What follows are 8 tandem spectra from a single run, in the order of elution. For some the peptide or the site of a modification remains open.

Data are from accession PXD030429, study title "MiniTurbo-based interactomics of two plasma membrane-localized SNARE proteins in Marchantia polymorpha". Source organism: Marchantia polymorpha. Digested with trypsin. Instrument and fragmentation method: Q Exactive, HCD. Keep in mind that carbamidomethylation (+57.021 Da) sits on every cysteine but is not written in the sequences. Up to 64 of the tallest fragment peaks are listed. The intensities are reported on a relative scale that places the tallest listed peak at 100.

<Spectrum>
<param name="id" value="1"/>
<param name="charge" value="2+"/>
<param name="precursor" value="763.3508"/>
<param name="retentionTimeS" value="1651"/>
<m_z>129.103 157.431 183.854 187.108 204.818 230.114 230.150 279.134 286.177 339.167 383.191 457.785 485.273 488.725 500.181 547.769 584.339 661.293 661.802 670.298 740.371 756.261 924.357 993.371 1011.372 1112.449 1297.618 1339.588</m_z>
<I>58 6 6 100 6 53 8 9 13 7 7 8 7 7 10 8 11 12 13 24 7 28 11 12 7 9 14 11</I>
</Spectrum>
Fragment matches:
| m/z | ion |
|---|---|
| 187.108 | y2 +PA |
| 286.177 | y3 +V |
| 756.261 | b6 |
| 924.357 | b8 +PA |
| 1011.372 | b9 +S |
| 1112.449 | b10 +T |
| 1339.588 | b12 +KV |
| 670.298 | b12++ |
| 584.339 | y6-H2O |
| 993.371 | b9-H2O |
| 661.293 | b12-H2O++ |
| 230.150 | internal TK |
| 485.273 | internal PASTK |
Best match: MDHDEQPASTKVPA
How sure: highly likely
Alternative assignments: -

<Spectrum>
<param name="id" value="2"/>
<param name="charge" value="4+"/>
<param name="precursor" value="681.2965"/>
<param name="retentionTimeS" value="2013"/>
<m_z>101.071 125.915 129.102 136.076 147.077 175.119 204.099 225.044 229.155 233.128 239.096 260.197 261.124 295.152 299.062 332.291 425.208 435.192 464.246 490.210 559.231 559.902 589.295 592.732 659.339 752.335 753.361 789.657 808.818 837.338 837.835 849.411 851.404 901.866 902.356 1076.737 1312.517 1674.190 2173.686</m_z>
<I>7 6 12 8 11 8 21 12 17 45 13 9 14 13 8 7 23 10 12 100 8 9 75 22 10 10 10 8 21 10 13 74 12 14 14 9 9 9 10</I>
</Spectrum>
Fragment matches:
| m/z | ion |
|---|---|
| 175.119 | y1 +R |
| 589.295 | y5 |
| 295.152 | y5++ |
| 849.411 | y7 +PY |
| 425.208 | y7++ |
| 490.210 | b4 |
| 808.818 | b14++ |
| 837.338 | b15++ +G |
| 435.192 | b7-H2O++ |
| 233.128 | internal PY-CO |
| 261.124 | internal PY |
| 136.076 | immonium Y |
| 837.835 | b15++ isotope |
Best match: RMSDPHYSHSSSEDGAGAPYPSTER via the M+1 peak
How sure: highly likely
Alternative assignments: -

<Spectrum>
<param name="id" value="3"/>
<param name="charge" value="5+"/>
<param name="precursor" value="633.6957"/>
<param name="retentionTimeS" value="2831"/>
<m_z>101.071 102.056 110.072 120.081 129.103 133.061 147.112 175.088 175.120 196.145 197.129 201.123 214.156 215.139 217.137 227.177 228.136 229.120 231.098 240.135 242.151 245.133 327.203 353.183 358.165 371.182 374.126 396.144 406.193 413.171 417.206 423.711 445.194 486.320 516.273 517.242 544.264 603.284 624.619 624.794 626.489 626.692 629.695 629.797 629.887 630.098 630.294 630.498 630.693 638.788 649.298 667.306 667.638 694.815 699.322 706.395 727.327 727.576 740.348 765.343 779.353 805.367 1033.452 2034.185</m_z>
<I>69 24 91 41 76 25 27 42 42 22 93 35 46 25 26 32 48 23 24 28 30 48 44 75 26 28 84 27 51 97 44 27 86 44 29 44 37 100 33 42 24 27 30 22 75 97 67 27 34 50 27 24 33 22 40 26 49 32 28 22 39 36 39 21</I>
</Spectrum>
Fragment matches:
| m/z | ion |
|---|---|
| 175.120 | y1 +R |
| 603.284 | y6 |
| 740.348 | y7 +H |
| 406.193 | y8++ +A |
| 649.298 | y12++ |
| 779.353 | y14++ +ME |
| 667.306 | y18+++ |
| 805.367 | y22+++ |
| 242.151 | b2 +QL |
| 358.165 | y3-NH3 |
| 353.183 | b3-NH3 |
| 423.711 | b7-H2O++ |
| 1033.452 | b9-NH3 |
| 517.242 | b9-NH3++ |
| 101.071 | a1 |
| 214.156 | a2 |
| 629.695 | parent-H2O^5 |
| 629.887 | parent-NH3^5 |
| 102.056 | immonium E |
| 110.072 | immonium H |
| 667.638 | y18+++ isotope |
Best match: QLQLEHDADLEKGQMEKNDEAHGNGAER via the M+2 peak
How sure: about even
Alternative assignments: QLQ[Deamidated]LEHDADLEKGQMEKNDEAHGNGAER via the M+1 peak (less likely); QLQLEHDADLEKGQ[Deamidated]MEKNDEAHGNGAER via the M+1 peak (less likely); Q[Deamidated]LQLEHDADLEKGQMEKNDEAHGNGAER via the M+1 peak (less likely)
A deamidated peptide is hard to tell from a heavier isotope of the unmodified one.

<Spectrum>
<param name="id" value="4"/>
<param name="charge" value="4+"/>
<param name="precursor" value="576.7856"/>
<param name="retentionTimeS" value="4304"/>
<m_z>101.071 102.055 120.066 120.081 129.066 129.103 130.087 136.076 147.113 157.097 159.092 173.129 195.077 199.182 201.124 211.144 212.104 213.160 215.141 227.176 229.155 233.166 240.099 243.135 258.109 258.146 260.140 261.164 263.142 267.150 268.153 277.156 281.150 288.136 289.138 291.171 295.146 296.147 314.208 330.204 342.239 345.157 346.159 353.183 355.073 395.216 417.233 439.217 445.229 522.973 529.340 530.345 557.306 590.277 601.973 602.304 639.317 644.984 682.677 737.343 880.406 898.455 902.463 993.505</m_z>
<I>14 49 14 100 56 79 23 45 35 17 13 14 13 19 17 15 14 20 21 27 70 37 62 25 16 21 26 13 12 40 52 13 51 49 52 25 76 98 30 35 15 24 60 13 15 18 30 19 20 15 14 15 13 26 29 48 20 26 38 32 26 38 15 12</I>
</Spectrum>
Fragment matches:
| m/z | ion |
|---|---|
| 147.113 | y1 +K |
| 439.217 | y3 +YE |
| 898.455 | y8 |
| 557.306 | y10++ +SK |
| 902.463 | y15++ |
| 601.973 | y15+++ |
| 644.984 | y16+++ +E |
| 682.677 | y17+++ +L |
| 258.109 | b2 +EQ |
| 129.103 | y1-H2O |
| 130.087 | y1-NH3 |
| 258.146 | y2-H2O |
| 240.099 | b2-H2O |
| 353.183 | b3-H2O |
| 102.055 | a1 |
| 101.071 | immonium Q |
| 120.081 | immonium F |
| 136.076 | immonium Y |
| 602.304 | y15+++ isotope |
Best match: EQLEFEREESKGAAFLYEK via the M+1 peak
How sure: highly likely
Alternative assignments: -

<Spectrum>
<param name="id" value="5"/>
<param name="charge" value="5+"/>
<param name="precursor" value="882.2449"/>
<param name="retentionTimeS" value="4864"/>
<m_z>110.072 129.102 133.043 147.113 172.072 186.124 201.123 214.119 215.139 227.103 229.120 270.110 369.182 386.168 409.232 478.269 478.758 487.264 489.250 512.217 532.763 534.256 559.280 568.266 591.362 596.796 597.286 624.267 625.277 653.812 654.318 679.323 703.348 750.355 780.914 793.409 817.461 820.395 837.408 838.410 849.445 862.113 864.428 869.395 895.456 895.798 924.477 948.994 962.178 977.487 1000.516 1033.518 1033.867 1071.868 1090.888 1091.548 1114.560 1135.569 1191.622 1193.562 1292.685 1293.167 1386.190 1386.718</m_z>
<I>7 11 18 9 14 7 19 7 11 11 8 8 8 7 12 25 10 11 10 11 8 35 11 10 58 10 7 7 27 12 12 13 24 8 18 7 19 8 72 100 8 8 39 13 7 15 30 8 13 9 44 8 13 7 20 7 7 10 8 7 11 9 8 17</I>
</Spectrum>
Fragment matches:
| m/z | ion |
|---|---|
| 147.113 | y1 +K |
| 780.914 | y13++ |
| 849.445 | y14++ +H |
| 948.994 | y16++ +AK |
| 895.456 | y23+++ |
| 1386.190 | y24++ +S |
| 924.477 | y24+++ |
| 962.178 | y25+++ +I |
| 1000.516 | y26+++ +D |
| 1033.518 | y27+++ +V |
| 478.269 | b5 |
| 591.362 | b6 +L |
| 817.461 | b8 +PE |
| 409.232 | b8++ |
| 977.487 | b9 +C |
| 489.250 | b9++ |
| 532.763 | b10++ +S |
| 1135.569 | b11 +A |
| 596.796 | b12++ +G |
| 653.812 | b13++ +N |
| 703.348 | b14++ +V |
| 129.102 | y1-H2O |
| 559.280 | b11-H2O++ |
| 386.168 | internal GNVD |
| 110.072 | immonium H |
| 133.043 | immonium C(cam) |
| 654.318 | b13++ isotope |
| 895.798 | y23+++ isotope |
Best match: LGAHVLPECSAGNVDISTSDLELEAKHPEEPKEDIISYIK via the M+3 peak
How sure: highly likely
Alternative assignments: -

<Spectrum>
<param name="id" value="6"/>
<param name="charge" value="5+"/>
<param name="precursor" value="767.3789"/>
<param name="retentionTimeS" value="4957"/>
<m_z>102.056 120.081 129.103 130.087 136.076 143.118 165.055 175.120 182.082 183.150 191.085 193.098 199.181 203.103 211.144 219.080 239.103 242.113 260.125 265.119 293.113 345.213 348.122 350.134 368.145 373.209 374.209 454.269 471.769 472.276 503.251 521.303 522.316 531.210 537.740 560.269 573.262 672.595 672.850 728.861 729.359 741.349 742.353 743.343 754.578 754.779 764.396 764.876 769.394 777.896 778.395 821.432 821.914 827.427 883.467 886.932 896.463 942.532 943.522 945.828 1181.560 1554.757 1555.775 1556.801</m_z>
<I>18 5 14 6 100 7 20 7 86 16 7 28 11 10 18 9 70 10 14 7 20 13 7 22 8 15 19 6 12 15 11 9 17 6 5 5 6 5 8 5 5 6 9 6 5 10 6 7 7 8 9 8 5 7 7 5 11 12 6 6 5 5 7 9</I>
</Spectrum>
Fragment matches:
| m/z | ion |
|---|---|
| 175.120 | y1 +R |
| 522.316 | y4 +PLH |
| 942.532 | y8 |
| 471.769 | y8++ |
| 521.303 | y9++ +V |
| 764.876 | y13++ |
| 821.432 | y14++ +I |
| 886.932 | y15++ +M |
| 896.463 | y23+++ |
| 219.080 | b2 +M[Oxidation]A |
| 348.122 | b3 +E |
| 537.740 | b8++ |
| 573.262 | b9++ +A |
| 741.349 | b6-H2O |
| 191.085 | a2 |
| 350.134 | internal EGY |
| 102.056 | immonium E |
| 136.076 | immonium Y |
| 472.276 | y8++ isotope |
| 742.353 | b6-H2O isotope |
Best match: M[Oxidation]AEWKPWEAPEGYKVQIMIEENDVPSHVPLHR via the M+1 peak
How sure: highly likely
Alternative assignments: -

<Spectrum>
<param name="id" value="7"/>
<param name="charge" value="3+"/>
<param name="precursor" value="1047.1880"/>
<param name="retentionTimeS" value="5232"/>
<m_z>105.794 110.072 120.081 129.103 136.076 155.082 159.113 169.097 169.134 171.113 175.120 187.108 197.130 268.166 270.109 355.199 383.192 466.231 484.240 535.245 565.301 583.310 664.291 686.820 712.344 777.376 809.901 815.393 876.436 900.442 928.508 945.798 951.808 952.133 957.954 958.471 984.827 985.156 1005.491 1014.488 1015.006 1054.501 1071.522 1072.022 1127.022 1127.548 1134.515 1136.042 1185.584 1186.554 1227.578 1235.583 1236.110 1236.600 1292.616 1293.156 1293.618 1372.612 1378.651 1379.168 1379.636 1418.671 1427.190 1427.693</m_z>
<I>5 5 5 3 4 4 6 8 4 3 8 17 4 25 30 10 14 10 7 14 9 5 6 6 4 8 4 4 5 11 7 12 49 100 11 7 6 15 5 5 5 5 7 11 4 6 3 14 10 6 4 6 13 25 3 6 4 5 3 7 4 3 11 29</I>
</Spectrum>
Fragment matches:
| m/z | ion |
|---|---|
| 175.120 | y1 +R |
| 535.245 | y5 |
| 664.291 | y6 +E |
| 777.376 | y7 +L |
| 876.436 | y8 +V |
| 1005.491 | y9 +E |
| 1134.515 | y10 +E |
| 1235.583 | y11 +T |
| 1372.612 | y12 +H |
| 686.820 | y12++ |
| 815.393 | y15++ +GSL |
| 900.442 | y17++ +GL |
| 957.954 | y18++ +D |
| 1014.488 | y19++ +L |
| 1071.522 | y20++ +N |
| 1136.042 | y21++ +E |
| 1185.584 | y22++ +V |
| 1236.110 | y23++ +T |
| 1292.616 | y24++ +L |
| 1378.651 | y26++ +GD |
| 1427.190 | y27++ +P |
| 984.827 | y28+++ +V |
| 187.108 | b2 +VS |
| 1127.022 | y21-H2O++ |
| 1127.548 | y21-NH3++ |
| 1227.578 | y23-NH3++ |
| 1418.671 | y27-NH3++ |
| 169.097 | b2-H2O |
| 268.166 | b3-H2O |
| 159.113 | a2 |
| 270.109 | internal PGD |
| 383.192 | internal PGDL |
| 484.240 | internal PGDLT |
| 583.310 | internal PGDLTV |
| 110.072 | immonium H |
| 985.156 | y28+++ isotope |
| 1072.022 | y20++ isotope |
| 1427.693 | y27++ isotope |
Best match: VSVPGDLTVENLDGLGSLHTEEVLEGSSER via the M+1 peak
How sure: almost certain
Alternative assignments: -

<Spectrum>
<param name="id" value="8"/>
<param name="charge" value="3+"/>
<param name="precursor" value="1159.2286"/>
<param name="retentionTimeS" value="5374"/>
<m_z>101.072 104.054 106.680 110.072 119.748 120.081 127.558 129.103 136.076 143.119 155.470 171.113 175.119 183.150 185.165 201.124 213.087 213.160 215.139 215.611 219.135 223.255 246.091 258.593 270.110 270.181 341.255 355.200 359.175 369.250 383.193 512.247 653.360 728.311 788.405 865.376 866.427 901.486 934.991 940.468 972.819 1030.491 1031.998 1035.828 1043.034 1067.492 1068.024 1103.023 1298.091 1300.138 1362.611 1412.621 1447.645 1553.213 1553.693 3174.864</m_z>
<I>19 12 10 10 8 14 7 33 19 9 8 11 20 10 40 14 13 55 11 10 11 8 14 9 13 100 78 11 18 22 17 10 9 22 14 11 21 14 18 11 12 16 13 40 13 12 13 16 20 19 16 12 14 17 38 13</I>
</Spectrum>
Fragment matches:
| m/z | ion |
|---|---|
| 175.119 | y1 +R |
| 788.405 | y8 |
| 901.486 | y9 +I |
| 1362.611 | y26++ |
| 1553.693 | y30++ |
| 213.160 | b2 +LV |
| 270.181 | b3 +G |
| 369.250 | b4 +V |
| 934.991 | y17-H2O++ |
| 185.165 | a2 |
| 341.255 | a4 |
| 270.110 | internal PDG |
| 359.175 | internal LMN |
| 383.193 | internal PDGL |
| 101.072 | immonium Q |
| 104.054 | immonium M |
| 110.072 | immonium H |
| 120.081 | immonium F |
| 136.076 | immonium Y |
Best match: LVGVPDGLGAYDN[Deamidated]GDGSFTLLMNHEIQSGNGAVR via the M+1 peak
How sure: about even
Alternative assignments: LVGVPDGLGAYDNGDGSFTLLMN[Deamidated]HEIQSGNGAVR via the M+1 peak (less likely)